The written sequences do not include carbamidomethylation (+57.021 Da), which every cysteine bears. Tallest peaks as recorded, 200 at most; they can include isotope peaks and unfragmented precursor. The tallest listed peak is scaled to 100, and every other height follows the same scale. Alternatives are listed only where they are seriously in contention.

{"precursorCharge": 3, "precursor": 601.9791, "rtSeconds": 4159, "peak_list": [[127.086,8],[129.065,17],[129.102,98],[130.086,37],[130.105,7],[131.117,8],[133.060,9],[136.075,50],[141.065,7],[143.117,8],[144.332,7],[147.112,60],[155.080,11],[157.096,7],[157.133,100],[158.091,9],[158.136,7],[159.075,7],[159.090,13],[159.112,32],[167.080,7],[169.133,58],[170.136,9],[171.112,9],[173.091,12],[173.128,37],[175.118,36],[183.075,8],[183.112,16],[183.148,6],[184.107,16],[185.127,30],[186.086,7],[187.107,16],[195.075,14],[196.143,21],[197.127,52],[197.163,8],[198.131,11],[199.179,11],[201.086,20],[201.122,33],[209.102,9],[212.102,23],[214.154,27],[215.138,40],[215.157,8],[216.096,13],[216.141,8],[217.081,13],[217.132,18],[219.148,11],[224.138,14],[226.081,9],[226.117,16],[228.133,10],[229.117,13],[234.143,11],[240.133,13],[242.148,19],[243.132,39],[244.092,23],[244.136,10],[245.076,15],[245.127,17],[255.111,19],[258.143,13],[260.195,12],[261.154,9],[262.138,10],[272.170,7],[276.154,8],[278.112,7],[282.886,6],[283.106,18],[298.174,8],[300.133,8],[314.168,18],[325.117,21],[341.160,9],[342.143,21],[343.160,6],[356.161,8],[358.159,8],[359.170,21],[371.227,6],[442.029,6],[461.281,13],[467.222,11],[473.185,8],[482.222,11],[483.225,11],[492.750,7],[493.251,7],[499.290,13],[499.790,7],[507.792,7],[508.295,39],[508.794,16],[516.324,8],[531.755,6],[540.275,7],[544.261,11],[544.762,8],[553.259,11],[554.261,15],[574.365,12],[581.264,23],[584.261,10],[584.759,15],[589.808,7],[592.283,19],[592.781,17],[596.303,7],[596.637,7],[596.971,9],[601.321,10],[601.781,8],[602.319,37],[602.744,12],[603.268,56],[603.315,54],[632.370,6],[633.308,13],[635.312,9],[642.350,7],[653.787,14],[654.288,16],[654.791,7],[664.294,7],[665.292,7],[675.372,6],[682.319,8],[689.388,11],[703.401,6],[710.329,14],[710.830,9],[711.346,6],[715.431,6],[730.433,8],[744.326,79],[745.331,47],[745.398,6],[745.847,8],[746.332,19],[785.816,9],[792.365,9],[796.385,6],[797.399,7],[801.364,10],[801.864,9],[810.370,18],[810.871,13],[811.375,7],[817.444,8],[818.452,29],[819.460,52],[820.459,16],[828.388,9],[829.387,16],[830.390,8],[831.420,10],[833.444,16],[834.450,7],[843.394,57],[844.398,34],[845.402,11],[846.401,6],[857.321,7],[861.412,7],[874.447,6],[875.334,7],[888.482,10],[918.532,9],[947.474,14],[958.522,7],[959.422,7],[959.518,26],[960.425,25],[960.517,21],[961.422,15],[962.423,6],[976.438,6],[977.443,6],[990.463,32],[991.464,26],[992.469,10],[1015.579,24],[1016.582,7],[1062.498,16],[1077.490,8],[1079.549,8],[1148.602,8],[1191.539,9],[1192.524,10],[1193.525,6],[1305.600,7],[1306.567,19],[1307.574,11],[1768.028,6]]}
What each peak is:
  147.112 y1 +K
  276.154 y2 +E
  633.308 y5 +DEI
  861.412 y7 +DL
  976.438 y8 +D
  1077.490 y9 +T
  1192.524 y10 +D
  1305.600 y11 +L
  371.227 b3 +KIE
  129.102 y1-H2O
  130.086 y1-NH3
  258.143 y2-H2O
  843.394 y7-H2O
  959.422 y8-NH3
  635.312 b11-NH3²⁺
  596.303 precursor-NH3³⁺
  130.105 y1-H2O+i
  596.637 precursor-NH3³⁺+i
  596.971 precursor-NH3³⁺+2i
  844.398 y7-H2O+i
  845.402 y7-H2O+2i
  846.401 y7-H2O+3i
  977.443 y8+i
  1193.525 y10+i
Suggested sequence: KIEKLDTDDLDEIEK (toss-up, 60%)

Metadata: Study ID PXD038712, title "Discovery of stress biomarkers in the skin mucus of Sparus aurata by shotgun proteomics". The specimen is from Sparus aurata. Recorded for this sample: material: skin mucus; treatment: hypoxia. Proteins were proteolysed with trypsin. Source instrument: Q Exactive.